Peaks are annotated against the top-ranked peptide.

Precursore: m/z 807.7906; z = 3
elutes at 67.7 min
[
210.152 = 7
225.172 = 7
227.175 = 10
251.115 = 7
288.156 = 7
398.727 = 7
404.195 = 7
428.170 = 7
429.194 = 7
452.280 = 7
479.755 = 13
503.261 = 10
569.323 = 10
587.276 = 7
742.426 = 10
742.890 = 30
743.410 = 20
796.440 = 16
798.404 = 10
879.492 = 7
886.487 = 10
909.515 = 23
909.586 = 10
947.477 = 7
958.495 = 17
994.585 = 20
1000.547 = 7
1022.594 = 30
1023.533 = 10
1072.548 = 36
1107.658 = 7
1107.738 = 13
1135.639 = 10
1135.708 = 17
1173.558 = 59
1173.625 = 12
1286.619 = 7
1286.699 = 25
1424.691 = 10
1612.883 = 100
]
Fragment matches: 958.495 y8+ | 479.755 y8++ | 1072.548 y10+ +GG | 569.323 b5+ | 796.440 b7+ +QV | 398.727 b7++ | 909.515 b8+ +L | 1022.594 b9+ +L | 1135.708 b10+ +L | 879.492 b17-H2O++
Call: RQGVQQVLLLITGGPSQDEVKR [90%]
Chemical formula: C104H181N33O33
Error: +0.0 ppm
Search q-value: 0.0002
Stretches of unproven order: R1-Q5, Q6-V7, I11-T12, P15-R22

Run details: Taxonomy: Oncorhynchus mykiss. Recorded for this sample: material: posterior intestinal mucosa; treatment: mock exposure (sterile tryptic soya broth); time: 3 days post exposure; extract: FASP tryptic digest. Proteins were subjected to digestion with trypsin. The instrument used was TripleTOF 5600.